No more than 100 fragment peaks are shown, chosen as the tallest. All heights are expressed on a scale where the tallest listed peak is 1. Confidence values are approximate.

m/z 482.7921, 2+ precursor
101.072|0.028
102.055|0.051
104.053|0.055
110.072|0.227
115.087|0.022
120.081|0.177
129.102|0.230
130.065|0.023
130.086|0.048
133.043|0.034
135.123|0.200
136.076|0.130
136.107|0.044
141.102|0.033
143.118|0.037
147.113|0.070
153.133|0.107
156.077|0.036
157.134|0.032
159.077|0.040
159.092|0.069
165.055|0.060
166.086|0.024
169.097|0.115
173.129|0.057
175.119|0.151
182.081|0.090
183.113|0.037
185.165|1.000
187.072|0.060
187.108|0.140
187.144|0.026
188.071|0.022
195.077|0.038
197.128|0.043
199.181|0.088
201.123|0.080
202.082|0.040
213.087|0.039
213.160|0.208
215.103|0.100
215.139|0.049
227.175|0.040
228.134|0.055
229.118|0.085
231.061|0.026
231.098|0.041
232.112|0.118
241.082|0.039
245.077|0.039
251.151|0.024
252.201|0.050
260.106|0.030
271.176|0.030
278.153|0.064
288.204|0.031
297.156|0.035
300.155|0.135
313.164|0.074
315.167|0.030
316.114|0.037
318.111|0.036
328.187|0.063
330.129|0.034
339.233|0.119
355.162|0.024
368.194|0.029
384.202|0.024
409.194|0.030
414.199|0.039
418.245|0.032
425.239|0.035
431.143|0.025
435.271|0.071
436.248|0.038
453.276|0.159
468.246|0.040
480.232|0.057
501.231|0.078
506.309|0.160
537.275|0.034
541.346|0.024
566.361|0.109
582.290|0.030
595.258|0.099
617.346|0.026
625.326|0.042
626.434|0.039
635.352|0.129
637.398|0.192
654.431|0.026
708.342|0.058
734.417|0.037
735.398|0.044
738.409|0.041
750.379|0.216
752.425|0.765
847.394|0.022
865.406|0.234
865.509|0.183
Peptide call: VLDALNSVK[Label:13C(6)]
Conf.: 0.99
Molecular formula: C36[13C]6H75N11O14
Calculated monoisotopic mass: 963.5696 Da
Mass error: +0.0 ppm
Intensity explained: 42%
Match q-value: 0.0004
Explained peaks: {"y1-H2O": 135.123, "y1-NH3": 136.107, "y1": 153.133, "a2": 185.165, "b2": 213.160, "y2": 252.201, "int LNS-H2O": 297.156, "int LDA": 300.155, "int LNS": 315.167, "b3": 328.187, "y3": 339.233, "int DALN": 414.199, "y4-H2O": 435.271, "y4-NH3": 436.248, "y4": 453.276, "y5": 566.361, "y6": 637.398, "y7-H2O": 734.417, "y7-NH3": 735.398, "y7": 752.425, "y8": 865.509}

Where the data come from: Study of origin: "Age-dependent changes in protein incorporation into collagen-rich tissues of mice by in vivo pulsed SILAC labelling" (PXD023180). Sample source (organism): Mus musculus. Experimental condition: treatment: pulsed SILAC heavy lysine diet. Digested with trypsin. Fragmented by HCD.